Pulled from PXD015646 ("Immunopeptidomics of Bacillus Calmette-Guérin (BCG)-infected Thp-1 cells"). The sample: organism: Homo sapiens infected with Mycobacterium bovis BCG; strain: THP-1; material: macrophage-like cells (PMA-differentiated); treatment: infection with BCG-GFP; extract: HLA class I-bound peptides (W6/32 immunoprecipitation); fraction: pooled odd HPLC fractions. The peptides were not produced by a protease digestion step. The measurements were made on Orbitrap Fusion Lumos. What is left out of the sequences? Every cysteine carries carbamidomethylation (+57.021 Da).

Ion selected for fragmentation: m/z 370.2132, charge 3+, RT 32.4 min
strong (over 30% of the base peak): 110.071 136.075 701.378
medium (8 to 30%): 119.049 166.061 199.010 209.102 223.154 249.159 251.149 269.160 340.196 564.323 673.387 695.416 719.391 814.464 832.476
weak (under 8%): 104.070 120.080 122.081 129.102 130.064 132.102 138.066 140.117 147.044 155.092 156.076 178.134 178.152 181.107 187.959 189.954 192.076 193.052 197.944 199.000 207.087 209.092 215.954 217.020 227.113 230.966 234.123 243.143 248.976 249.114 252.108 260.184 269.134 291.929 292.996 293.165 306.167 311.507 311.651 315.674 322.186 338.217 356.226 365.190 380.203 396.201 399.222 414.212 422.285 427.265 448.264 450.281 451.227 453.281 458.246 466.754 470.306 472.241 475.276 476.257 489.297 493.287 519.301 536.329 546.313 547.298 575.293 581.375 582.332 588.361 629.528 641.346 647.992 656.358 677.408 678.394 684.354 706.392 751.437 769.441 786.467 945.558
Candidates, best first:
- YLHNKLAHI [high, 99%]
Modifications: none; Molecular formula: C52H81N15O12; Precursor mass error: -1.0 ppm; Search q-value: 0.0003; Protein: RNA polymerase II elongation factor ELL2 (ELL2, O00472); Location: 616-624; Measured neutral mass: 1107.618 Da
Marked peaks:
immonium H 110.071
y1 132.102
immonium Y 136.075
AH-CO internal 181.107
AH internal 209.102
NK internal 243.143
a2 249.159
y2-H2O 251.149
HN internal 252.108
y2 269.160
y3-H2O 322.186
y3 340.196
NKL internal 356.226
LHN internal 365.190
HNK internal 380.203
b3-H2O 396.201
b3 414.212
NKLA internal 427.265
KLAH internal 450.281
y4 453.281
LHNK internal 493.287
y5 581.375
y6-NH3 678.394
y6 695.416
y7 832.476
y8 945.558